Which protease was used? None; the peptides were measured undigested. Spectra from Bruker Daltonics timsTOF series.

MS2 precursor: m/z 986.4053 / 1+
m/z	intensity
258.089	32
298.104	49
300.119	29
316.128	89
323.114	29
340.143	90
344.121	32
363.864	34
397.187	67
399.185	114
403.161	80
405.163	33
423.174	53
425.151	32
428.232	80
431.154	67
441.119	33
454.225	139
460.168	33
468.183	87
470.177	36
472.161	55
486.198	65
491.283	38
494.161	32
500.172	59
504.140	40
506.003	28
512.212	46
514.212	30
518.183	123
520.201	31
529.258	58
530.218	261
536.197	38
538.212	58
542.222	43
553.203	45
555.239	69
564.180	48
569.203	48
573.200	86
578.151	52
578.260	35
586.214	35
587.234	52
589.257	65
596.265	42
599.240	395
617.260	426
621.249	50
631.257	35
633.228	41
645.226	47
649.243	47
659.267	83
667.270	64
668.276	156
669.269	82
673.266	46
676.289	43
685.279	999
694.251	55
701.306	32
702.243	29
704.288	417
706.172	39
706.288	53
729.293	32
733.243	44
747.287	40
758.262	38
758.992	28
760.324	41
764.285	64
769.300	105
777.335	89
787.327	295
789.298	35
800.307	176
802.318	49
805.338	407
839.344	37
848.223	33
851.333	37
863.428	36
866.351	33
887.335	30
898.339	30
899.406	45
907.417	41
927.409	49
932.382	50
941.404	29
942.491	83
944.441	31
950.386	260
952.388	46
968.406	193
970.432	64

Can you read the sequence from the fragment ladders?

The uncharged mass of the precursor at m/z 986.4053 (1+) is 985.398 Da.

y-ion series, C-terminus onward, starting at 19.018 (water plus a proton):
y? 685.279: +666.261 = an unresolved gap
y? 800.307: +115.028 = D
y? 887.335: +87.028 = S
Gap between the last y ion and the whole peptide (MH+): 99.07 = V

The b series goes from the N-terminus, and its starting value is a proton (1.007):
b? 399.185: +398.178 = an unresolved gap
b? 530.218: +131.033 = M
b? 617.260: +87.042 = S
b? 704.288: +87.028 = S
b? 805.338: +101.050 = T
From the end of the b ladder to the whole peptide (MH+, less water): 163.06 = Y

Given the precursor mass, the b ion at 399.185 and the y ion at 685.279 break bonds that are 97.05 apart: P

The peptide VSDPMSSTY is the match, with a theoretical mass of 985.406 Da.

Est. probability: 99%
Peaks accounted for:
685.28	y6
617.26	b6
704.29	b7
805.34	b8
599.24	b6-H2O
787.33	b8-H2O
530.22	b5
968.41	precursor-H2O
800.31	y7
399.19	b4
316.13	internal-PMS
777.34	a8
403.16	internal-PMSS
431.15	internal-SDPM
589.26	a6
667.27	y6-H2O
512.21	b5-H2O
676.29	a7
344.12	internal-DPM
887.34	y8
300.12	internal-SDP